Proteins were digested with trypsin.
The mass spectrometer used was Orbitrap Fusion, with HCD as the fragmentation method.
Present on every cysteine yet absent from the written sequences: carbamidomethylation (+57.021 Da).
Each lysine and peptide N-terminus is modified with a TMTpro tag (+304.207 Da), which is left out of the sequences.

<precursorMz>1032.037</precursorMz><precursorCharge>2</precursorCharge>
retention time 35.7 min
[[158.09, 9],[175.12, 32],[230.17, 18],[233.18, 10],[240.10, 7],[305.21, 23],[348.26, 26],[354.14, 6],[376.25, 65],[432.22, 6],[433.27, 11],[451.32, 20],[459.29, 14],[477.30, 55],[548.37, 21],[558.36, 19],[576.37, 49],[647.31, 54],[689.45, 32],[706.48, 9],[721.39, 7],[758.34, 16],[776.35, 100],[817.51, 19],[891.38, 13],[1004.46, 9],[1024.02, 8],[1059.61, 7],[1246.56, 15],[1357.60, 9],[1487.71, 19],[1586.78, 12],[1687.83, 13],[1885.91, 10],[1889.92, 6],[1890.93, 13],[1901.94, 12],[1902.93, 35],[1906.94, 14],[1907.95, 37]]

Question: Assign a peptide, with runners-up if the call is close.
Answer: {"ATVLQNQLDESQQER": 0.99}

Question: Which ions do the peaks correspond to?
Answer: 175.12 y1+, 432.22 y3+, 647.31 y5+, 776.35 y6+, 891.38 y7+, 1004.46 y8+, 1246.56 y10+, 1487.71 y12+, 1586.78 y13+, 1687.83 y14+, 376.25 b1+, 477.30 b2+, 576.37 b3+, 689.45 b4+, 817.51 b5+, 1059.61 b7+, 158.09 y1-NH3+, 758.34 y6-H2O+, 1357.60 y11-NH3+, 459.29 b2-H2O+, 558.36 b3-H2O+, 348.26 a1+, 548.37 a3+, 305.21 tag ion

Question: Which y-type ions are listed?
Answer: y1, y3, y5, y6, y7, y8, y10, y12, y13 and y14.

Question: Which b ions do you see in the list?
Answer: b1, b2, b3, b4, b5 and b7.

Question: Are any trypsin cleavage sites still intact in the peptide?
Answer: None were missed.

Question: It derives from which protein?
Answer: Calcium-binding and coiled-coil domain-containing protein 1 (Calcoco1, Q66HR5), residues 146 to 160.